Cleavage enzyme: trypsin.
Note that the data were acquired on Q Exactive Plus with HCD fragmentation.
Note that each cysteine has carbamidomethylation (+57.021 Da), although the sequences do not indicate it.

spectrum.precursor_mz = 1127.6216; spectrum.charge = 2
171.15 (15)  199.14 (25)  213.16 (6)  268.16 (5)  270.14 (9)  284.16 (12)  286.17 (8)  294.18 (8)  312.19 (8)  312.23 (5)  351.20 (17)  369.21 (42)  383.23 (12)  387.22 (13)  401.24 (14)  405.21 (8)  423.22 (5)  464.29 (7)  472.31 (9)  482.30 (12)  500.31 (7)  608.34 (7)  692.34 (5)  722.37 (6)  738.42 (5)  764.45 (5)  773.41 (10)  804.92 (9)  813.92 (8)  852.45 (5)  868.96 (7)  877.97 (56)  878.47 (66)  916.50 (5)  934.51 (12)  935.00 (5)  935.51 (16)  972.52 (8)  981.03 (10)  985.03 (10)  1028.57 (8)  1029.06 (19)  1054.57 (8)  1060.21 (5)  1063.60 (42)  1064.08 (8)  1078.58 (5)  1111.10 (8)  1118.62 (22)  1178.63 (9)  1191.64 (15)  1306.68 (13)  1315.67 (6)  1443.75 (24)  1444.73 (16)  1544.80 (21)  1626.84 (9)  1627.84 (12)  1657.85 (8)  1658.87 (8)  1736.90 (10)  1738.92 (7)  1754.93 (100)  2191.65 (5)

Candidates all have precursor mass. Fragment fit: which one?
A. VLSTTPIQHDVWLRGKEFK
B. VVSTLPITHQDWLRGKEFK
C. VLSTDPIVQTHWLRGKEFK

B.

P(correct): 0.99
Fragment assignments:
mz,ion
171.15,a2
199.14,b2
268.16,b3-H2O
286.17,b3
294.18,y2
312.19,TLP internal
369.21,b4-H2O
387.22,b4
401.24,VSTL internal
405.21,y3-H2O
423.22,y3
472.31,a5
482.30,b5-H2O
500.31,b5
608.34,y5
692.34,PITHQD internal
722.37,y11++
764.45,y6
868.96,y14-H2O++
877.97,y14++
878.47,y14++ isotope
916.50,b16++
934.51,y15++
972.52,b17-NH3++
981.03,b17++
985.03,y16++
1028.57,y17++
1054.57,b18++
1063.60,y8
1118.62,precursor-H2O++
1178.63,y9
1191.64,b11
1306.68,y10
1443.75,y11
1544.80,y12
1736.90,y14-H2O
1754.93,y14